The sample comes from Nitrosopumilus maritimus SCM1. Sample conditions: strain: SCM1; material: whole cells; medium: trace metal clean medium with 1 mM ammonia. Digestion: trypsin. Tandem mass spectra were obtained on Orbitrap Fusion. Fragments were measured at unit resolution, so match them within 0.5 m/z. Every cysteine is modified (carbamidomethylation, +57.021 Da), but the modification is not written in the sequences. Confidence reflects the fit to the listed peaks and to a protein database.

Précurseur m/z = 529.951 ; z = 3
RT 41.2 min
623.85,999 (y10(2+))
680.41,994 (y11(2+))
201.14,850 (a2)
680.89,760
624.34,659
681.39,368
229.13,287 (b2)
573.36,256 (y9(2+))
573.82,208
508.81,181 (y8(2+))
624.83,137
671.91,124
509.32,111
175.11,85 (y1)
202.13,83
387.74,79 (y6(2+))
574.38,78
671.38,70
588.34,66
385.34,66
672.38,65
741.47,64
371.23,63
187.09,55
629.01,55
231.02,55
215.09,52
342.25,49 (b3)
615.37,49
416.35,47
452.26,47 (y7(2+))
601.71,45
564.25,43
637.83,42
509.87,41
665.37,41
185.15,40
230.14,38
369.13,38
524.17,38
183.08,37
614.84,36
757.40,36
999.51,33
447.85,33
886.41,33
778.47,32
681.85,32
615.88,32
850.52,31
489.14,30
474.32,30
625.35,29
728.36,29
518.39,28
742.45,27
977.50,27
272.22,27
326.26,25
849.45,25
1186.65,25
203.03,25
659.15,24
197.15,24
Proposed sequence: DLLTELENESIRR
Reliability: very strong
Runners-up: none in contention
Elemental formula: C66H114N20O25
Monoisotopic mass: 1586.8264 Da
Explained intensity: 47%
Source protein: ferredoxin--NADP(+) reductase (Nmar_0253, A9A321)
Position in protein: 168-180
Precursor neutral mass: 1586.831 Da
Order taken from the database: D1-L2, N8-R12